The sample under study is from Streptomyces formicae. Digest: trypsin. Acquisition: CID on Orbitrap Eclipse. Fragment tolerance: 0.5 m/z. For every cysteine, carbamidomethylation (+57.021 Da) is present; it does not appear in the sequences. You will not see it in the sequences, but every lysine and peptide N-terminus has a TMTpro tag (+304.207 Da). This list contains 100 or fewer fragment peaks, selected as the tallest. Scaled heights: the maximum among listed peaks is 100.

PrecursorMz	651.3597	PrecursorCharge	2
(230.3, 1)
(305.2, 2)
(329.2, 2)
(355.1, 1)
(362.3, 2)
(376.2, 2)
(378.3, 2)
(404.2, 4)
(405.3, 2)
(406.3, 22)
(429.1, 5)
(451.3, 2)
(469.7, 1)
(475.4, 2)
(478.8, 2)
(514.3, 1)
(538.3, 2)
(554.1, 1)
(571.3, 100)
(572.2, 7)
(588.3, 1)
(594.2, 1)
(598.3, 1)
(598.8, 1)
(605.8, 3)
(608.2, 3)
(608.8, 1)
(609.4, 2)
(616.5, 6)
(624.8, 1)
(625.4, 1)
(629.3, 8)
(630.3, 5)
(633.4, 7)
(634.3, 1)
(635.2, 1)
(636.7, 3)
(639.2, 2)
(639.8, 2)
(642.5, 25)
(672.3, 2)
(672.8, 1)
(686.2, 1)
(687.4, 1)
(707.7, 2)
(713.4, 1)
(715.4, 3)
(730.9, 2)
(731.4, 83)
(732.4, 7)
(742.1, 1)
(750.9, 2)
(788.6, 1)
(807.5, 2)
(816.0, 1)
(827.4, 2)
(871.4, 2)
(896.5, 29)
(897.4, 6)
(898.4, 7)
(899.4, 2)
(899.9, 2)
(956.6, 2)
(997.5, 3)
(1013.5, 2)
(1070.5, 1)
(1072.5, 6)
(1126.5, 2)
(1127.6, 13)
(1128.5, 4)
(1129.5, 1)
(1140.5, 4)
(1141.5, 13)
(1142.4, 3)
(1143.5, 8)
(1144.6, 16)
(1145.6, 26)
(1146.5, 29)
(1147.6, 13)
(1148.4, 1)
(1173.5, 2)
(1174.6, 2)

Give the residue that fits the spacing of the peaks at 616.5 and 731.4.
Here the gap is 114.9, a match for aspartate (D) with its residue mass of 115.0.

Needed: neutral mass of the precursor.
1300.705 Da, from (m/z − 1.00728) × 2.

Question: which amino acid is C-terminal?
It is arginine (R).

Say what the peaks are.
y7 (571.3), b4 (731.4), y10 (896.5), precursor-H2O++ (642.5), b1 (406.3), b10 (1127.6), y7 isotope (572.2), b4 isotope (732.4), y10 isotope (897.4), b3 (616.5), b10 isotope (1128.5)

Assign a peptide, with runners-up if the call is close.
- TPLDGPAGGGR [99%]

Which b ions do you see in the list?
b1, b3, b4 and b10.

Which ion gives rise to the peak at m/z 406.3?
That peak, m/z 406.3, is b1: the first residue (T), charge 1+.